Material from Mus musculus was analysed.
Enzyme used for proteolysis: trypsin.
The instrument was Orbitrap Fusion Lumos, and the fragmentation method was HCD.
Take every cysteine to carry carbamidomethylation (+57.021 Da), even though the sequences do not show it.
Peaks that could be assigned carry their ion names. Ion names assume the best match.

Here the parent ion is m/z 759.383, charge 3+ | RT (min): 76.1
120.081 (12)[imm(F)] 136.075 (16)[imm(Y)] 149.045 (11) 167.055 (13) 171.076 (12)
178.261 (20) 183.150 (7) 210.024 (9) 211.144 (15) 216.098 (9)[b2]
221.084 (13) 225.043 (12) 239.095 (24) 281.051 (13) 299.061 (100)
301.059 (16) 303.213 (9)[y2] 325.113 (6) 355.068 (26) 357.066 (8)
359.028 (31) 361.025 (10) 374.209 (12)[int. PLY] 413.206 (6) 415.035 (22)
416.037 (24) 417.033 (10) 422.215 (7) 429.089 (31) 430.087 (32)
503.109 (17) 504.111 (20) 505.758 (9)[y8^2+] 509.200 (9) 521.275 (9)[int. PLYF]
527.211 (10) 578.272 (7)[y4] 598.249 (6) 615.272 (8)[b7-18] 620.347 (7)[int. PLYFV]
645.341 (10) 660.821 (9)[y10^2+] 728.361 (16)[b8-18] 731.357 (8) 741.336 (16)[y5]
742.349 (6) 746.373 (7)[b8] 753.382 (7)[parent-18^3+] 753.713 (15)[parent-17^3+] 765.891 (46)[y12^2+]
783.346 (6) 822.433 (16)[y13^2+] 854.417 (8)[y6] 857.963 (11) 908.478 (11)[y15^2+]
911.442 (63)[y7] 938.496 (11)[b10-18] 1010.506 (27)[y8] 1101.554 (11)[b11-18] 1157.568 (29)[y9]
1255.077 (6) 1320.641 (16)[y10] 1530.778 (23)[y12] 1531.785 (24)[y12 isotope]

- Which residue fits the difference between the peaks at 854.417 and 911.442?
  The gap equals 57.025 and corresponds to glycine (G), which has a residue mass of 57.021.

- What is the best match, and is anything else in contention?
  * QSGSTTALPLYFVGLYCDRK 99%

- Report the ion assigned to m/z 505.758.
  m/z 505.758 corresponds to y8^2+, i.e. the last 8 residues (VGLYCDRK), charge 2+.

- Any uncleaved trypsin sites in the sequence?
  The sequence shows 1: after R19.